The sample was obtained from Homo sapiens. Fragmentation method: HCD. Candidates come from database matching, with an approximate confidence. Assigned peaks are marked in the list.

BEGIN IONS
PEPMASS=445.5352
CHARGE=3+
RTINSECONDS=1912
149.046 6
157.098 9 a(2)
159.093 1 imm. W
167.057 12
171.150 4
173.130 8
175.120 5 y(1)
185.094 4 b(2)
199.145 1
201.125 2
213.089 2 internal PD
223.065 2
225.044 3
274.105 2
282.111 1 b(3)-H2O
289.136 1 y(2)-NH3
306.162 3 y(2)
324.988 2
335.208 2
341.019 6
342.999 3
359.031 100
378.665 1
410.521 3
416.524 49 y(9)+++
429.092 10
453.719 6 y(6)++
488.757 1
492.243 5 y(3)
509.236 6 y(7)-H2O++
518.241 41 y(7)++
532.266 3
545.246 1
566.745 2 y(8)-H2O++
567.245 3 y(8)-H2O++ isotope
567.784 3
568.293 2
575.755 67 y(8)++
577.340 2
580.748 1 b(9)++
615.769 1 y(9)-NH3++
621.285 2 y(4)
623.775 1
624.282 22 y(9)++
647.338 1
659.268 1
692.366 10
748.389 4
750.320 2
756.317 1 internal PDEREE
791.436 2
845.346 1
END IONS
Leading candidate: SPDEREEWMR [confident, 99%]
Chemical formula: C55H83N17O20S | Explained intensity: 54% | Source protein: RAC-beta serine/threonine-protein kinase (AKT2, P31751) | Location: 92-101 | Taxon: Homo sapiens | Precursor neutral mass: 1333.584 Da | Order not shown by the fragments: R5-E6